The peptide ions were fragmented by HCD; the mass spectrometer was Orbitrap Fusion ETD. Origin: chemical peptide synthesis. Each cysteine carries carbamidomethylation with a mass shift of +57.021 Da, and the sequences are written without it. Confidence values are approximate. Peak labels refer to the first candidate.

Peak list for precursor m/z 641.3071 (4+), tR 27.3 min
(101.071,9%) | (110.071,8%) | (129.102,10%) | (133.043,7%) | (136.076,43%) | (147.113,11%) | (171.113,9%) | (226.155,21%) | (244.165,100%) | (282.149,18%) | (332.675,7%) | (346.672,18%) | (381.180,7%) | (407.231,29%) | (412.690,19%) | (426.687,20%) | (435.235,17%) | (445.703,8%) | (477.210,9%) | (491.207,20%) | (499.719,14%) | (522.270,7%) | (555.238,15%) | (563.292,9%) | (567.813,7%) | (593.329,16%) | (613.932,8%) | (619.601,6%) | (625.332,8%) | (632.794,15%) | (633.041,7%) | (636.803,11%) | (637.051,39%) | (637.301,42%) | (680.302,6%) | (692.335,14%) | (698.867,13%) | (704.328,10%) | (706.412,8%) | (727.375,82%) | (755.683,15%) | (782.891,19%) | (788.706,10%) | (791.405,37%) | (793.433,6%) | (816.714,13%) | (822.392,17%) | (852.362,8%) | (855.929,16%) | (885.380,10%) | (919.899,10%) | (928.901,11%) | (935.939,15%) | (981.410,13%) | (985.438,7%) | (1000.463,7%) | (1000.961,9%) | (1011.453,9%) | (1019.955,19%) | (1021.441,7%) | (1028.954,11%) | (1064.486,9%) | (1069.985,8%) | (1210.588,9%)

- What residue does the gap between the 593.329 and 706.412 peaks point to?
  The residue matching the gap of 113.083 is leucine or isoleucine (L/I), residue mass 113.084.

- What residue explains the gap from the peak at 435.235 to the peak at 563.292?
  The distance between the peaks is 128.057, which fits the residue mass of glutamine (Q), 128.059.

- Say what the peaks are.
  147.113 (y1+ +K), 244.165 (y2+ +P), 407.231 (y3+ +Y), 593.329 (y5+ +SV), 706.412 (y6+ +L), 567.813 (y10++), 625.332 (y11++ +D), 698.867 (y12++ +F), 727.375 (y13++ +G), 791.405 (y14++ +Q), 855.929 (y15++ +E), 935.939 (y16++ +C), 1000.463 (y17++ +E), 1064.486 (y18++ +Q), 755.683 (y19+++ +H), 788.706 (y20+++ +V), 822.392 (y21+++ +T), 435.235 (b4+), 563.292 (b5+ +Q), 282.149 (b5++), 692.335 (b6+ +E), 346.672 (b6++), 852.362 (b7+ +C), 426.687 (b7++), 981.410 (b8+ +E), 491.207 (b8++), 555.238 (b9++ +Q), 885.380 (b15++), 928.901 (b16++ +S), 619.601 (b16+++), 985.438 (b17++ +L), 1028.954 (b18++ +S), 129.102 (y1-H2O+), 226.155 (y2-H2O+), 782.891 (y14-NH3++), 919.899 (b16-H2O++), 1019.955 (b18-H2O++), 1069.985 (b19-NH3++), 171.113 (a2+), 636.803 (parent-H2O++++), 637.051 (parent-NH3++++), 101.071 (imm Q), 110.071 (imm H), 133.043 (imm C(cam)), 136.076 (imm Y), 637.301 (parent-NH3++++ isotope), 1000.961 (y17++ isotope)

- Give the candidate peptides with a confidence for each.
  PTVHQECEQGFDRNASLSVYPK, 99%

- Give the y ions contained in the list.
  y1, y2, y3, y5, y6, y10, y11, y12, y13, y14, y15, y16, y17, y18, y19, y20 and y21.